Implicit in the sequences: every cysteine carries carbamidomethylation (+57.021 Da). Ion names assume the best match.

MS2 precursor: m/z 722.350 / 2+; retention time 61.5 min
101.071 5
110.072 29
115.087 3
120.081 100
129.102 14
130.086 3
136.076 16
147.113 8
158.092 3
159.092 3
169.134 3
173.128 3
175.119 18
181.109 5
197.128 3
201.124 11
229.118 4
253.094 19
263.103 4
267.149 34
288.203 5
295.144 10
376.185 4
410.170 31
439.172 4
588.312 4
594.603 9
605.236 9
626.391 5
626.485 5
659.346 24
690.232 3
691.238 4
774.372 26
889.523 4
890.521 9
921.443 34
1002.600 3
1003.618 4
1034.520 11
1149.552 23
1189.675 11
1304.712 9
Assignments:
* 175.119 = y1
* 288.203 = y2
* 588.312 = y5
* 659.346 = y6
* 774.372 = y7
* 921.443 = y8
* 1034.520 = y9
* 1149.552 = y10
* 295.144 = b2
* 410.170 = b3
* 158.092 = y1-NH3
* 267.149 = a2
* 201.124 = internal DL-CO
* 229.118 = internal DL
* 263.103 = internal FD
* 376.185 = internal FDL
* 120.081 = F immonium
Plausible peptides: {"FFDLFDANGELR": 0.99}
Mods: none; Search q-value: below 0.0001; Order taken from the database: N8-E10

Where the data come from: Enzyme: trypsin. Fragmentation was carried out by HCD, with Q Exactive HF as the instrument.